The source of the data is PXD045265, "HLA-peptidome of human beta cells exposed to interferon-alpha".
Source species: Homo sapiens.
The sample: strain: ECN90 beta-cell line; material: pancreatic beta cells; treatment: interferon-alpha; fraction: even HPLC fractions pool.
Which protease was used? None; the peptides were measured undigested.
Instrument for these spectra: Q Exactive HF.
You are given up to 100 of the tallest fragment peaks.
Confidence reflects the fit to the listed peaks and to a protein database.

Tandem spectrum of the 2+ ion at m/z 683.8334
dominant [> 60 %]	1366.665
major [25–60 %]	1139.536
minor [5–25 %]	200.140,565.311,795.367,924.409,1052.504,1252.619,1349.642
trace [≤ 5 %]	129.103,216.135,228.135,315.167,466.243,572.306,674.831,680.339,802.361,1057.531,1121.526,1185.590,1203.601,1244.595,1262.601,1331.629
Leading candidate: NLSKEDDVRQY (prob. 0.99)
Formula: C57H91N17O22
Error: -0.2 ppm
Intensity explained: 89%
Backbone bonds with an ion: 10 of 10
Source protein: Small ribosomal subunit protein eS6 (RPS6, P62753)
Residues: 146-156
Fragment ions:
- 200.140: a2+
- 216.135: int. SK
- 228.135: b2+
- 315.167: b3+
- 466.243: y3+
- 565.311: y4+
- 572.306: b5+
- 674.831: p-H2O++
- 680.339: y5+
- 795.367: y6+
- 802.361: b7+
- 924.409: y7+
- 1052.504: y8+
- 1057.531: b9+
- 1121.526: y9-H2O+
- 1139.536: y9+
- 1185.590: b10+
- 1252.619: y10+
- 1366.665: p+